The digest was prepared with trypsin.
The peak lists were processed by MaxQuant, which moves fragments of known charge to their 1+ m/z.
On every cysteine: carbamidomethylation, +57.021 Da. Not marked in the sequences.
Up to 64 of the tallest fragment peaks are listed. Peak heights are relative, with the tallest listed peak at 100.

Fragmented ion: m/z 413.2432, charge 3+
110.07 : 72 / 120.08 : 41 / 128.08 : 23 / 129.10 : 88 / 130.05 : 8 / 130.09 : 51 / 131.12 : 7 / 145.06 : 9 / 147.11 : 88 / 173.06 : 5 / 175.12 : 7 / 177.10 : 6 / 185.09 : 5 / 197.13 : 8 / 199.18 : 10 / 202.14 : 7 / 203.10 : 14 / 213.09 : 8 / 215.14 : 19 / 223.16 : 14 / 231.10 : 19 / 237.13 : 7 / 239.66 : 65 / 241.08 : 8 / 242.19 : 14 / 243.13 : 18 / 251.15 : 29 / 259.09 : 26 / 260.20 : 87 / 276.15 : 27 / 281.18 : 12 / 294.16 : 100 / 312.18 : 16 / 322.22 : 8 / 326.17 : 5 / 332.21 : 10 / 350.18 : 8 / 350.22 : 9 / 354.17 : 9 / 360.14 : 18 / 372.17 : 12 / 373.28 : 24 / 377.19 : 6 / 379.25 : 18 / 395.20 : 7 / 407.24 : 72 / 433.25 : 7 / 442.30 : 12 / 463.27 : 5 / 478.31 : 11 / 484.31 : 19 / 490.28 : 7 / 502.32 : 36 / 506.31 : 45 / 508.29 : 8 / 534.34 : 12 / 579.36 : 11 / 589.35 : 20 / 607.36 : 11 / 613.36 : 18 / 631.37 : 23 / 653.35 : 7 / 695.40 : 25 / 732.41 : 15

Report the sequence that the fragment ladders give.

Given a precursor m/z of 413.2432 and a charge of 3+, the neutral mass equals 1236.708 Da.

The y series goes from the C-terminus, and its starting value is water plus a proton (19.018):
y1 147.11: +128.09 = K
y2 260.20: +113.09 = L/I
y3 373.28: +113.08 = L/I
y4 502.32: +129.04 = E
y5 631.37: +129.05 = E
y6 732.41: +101.04 = T
Beyond the last y ion, up to the whole peptide (MH+): 505.31 = a gap that this step does not resolve

b fragments, read from the N-terminus, starting with one proton (1.007):
b(n) 294.16: +293.15 = a mass that would fit H + R
b(n) 407.24: +113.08 = L/I
b(n) 506.31: +99.07 = V
b(n) 607.36: +101.05 = T

These steps get as far as [gap 293.15]LVTEELLK, leaving the gaps open. L stands for leucine or isoleucine, which have the same mass.

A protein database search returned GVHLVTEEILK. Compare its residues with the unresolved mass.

293.15 Da is GVH, whose residues add up to 293.149.
Calculated mass 1236.708 Da; observed 1236.708 Da.

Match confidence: high, 99%
Assigned peaks:
110.07	imm H
129.10	a2
130.09	y1-NH3
147.11	y1
203.10	int(TE-CO)
213.09	int(TE-H2O)
215.14	int(EI-CO)
223.16	int(HL-CO)
231.10	int(TE)
237.13	int(VH)
241.08	int(EE-H2O)
242.19	y2-H2O
243.13	int(EI)
251.15	int(HL)
259.09	int(EE)
260.20	y2
276.15	b3-H2O
294.16	b3
350.22	int(VHL)
354.17	int(EEI-H2O)
360.14	int(TEE)
372.17	int(EEI)
373.28	y3
379.25	a4
407.24	b4
478.31	a5
484.31	y4-H2O
502.32	y4
506.31	b5
579.36	a6
589.35	b6-H2O
607.36	b6
613.36	y5-H2O
631.37	y5
732.41	y6